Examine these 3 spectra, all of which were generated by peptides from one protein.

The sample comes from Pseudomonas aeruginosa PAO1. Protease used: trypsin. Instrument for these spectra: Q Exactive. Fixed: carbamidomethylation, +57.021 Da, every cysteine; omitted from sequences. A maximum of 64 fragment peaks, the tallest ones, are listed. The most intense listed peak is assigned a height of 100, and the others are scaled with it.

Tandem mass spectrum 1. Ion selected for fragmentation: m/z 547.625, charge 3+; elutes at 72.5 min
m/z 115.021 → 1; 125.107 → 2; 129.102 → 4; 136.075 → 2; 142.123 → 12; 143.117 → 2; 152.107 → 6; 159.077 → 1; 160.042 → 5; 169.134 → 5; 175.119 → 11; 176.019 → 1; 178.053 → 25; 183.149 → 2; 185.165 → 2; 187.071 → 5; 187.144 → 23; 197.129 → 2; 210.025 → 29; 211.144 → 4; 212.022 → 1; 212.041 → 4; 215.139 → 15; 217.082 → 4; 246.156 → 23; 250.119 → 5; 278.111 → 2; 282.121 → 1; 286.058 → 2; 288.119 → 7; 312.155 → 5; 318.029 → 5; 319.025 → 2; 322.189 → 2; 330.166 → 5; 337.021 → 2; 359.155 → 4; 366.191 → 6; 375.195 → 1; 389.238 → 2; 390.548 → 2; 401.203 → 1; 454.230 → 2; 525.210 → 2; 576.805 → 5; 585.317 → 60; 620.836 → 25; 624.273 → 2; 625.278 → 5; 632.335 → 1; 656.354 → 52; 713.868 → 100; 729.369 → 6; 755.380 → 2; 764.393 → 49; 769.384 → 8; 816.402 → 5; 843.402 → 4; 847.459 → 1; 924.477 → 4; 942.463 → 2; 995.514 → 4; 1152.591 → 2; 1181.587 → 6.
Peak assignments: 175.119 (y1 +R), 246.156 (y2 +A), 375.195 (y3 +E), 366.191 (y6²⁺ +ARE), 585.317 (y10²⁺), 620.836 (y11²⁺ +A), 656.354 (y12²⁺ +A), 713.868 (y13²⁺ +D), 764.393 (y14²⁺ +T), 215.139 (b2 +LT), 330.166 (b3 +D), 401.203 (b4 +A), 843.402 (y7-NH3), 942.463 (y8-NH3), 1152.591 (y10-NH3), 576.805 (y10-NH3²⁺), 755.380 (y14-H2O²⁺), 197.129 (b2-H2O), 312.155 (b3-H2O), 454.230 (b5-H2O), 187.144 (a2), 159.077 (int(DA-CO)), 183.149 (int(PL-CO)), 187.071 (int(DA)), 211.144 (int(PL)), 217.082 (int(TD)), 288.119 (int(TDA)), 359.155 (int(TDAA))
Best hit: LTDAAPLVEAREEAR
Confidence: 99%

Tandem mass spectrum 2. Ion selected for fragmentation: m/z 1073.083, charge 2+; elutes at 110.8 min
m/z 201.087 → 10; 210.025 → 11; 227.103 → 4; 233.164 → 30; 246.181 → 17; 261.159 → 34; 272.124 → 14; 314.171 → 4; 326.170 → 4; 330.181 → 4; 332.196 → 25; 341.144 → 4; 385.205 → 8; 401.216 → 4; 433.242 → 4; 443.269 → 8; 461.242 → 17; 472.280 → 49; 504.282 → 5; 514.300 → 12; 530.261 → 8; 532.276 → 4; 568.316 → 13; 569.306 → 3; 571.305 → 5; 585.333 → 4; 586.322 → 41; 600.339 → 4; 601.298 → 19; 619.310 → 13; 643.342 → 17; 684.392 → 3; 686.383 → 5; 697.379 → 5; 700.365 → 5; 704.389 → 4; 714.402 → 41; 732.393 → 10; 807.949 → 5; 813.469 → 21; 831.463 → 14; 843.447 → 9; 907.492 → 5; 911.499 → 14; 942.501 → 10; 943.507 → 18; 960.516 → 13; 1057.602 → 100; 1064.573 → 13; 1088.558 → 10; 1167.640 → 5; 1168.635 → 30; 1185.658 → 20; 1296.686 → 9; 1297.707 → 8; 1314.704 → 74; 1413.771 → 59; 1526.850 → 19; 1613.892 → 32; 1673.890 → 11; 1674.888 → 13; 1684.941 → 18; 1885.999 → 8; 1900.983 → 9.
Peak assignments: 246.181 (y2 +VK), 472.280 (y4 +PE), 586.322 (y5 +N), 714.402 (y6 +K), 813.469 (y7 +V), 1057.602 (y9 +PF), 1185.658 (y10 +Q), 1314.704 (y11 +E), 1413.771 (y12 +V), 1526.850 (y13 +L), 1613.892 (y14 +S), 1684.941 (y15 +A), 907.492 (y16²⁺ +E), 261.159 (b2 +FL), 332.196 (b3 +A), 461.242 (b4 +E), 532.276 (b5 +A), 619.310 (b6 +S), 732.393 (b7 +L), 831.463 (b8 +V), 960.516 (b9 +E), 1088.558 (b10 +Q), 1673.890 (b15), 568.316 (y5-H2O), 697.379 (y6-NH3), 943.507 (y8-NH3), 1167.640 (y10-H2O), 1168.635 (y10-NH3), 1296.686 (y11-H2O), 601.298 (b6-H2O), 942.501 (b9-H2O), 233.164 (a2), 433.242 (a4), 504.282 (a5), 1064.573 (p-NH3²⁺), 201.087 (int(AE)), 227.103 (int(PE)), 272.124 (int(AEA)), 314.171 (int(LAE)), 326.170 (int(PEV)), 341.144 (int(NPE)), 385.205 (int(LAEA)), 1674.888 (b15+i)
Best hit: FLAEASLVEQPFVKNPEVK
Confidence: 99%

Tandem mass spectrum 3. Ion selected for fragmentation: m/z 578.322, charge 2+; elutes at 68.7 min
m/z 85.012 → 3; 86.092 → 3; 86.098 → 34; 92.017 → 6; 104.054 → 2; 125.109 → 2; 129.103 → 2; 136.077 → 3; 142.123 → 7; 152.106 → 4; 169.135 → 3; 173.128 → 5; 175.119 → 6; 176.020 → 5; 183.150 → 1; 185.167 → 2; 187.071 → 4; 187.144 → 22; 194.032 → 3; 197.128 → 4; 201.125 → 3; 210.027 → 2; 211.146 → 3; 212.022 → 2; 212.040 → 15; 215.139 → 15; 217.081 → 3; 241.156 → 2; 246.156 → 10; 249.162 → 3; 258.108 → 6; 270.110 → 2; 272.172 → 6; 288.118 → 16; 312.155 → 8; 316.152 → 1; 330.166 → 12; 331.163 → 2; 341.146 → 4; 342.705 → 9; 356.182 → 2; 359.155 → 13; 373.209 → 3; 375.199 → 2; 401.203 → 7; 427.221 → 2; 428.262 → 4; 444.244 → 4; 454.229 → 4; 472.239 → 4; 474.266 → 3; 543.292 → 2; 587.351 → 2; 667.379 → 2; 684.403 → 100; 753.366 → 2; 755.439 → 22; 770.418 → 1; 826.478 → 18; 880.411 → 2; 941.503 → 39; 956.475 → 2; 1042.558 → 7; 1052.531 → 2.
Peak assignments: 175.119 (y1 +R), 246.156 (y2 +A), 375.199 (y3 +E), 474.266 (y4 +V), 587.351 (y5 +L), 684.403 (y6 +P), 342.705 (y6²⁺), 755.439 (y7 +A), 826.478 (y8 +A), 941.503 (y9 +D), 1042.558 (y10 +T), 215.139 (b2 +LT), 330.166 (b3 +D), 401.203 (b4 +A), 472.239 (b5 +A), 667.379 (y6-NH3), 197.128 (b2-H2O), 312.155 (b3-H2O), 454.229 (b5-H2O), 187.144 (a2), 373.209 (a4), 444.244 (a5), 183.150 (int(PL-CO)), 187.071 (int(DA)), 211.146 (int(PL)), 217.081 (int(TD)), 258.108 (int(DAA)), 270.110 (int(TDA-H2O)), 288.118 (int(TDA)), 359.155 (int(TDAA)), 86.098 (immonium L/I)
Best hit: LTDAAPLVEAR
Confidence: 99%

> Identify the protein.
Elongation factor Ts (tsf, O82851).

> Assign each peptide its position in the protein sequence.
LTDAAPLVEAR (107-117), LTDAAPLVEAREEAR (107-121), FLAEASLVEQPFVKNPEVK (227-245).

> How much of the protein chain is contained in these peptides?
Together they cover 34 out of 289 residues (12%).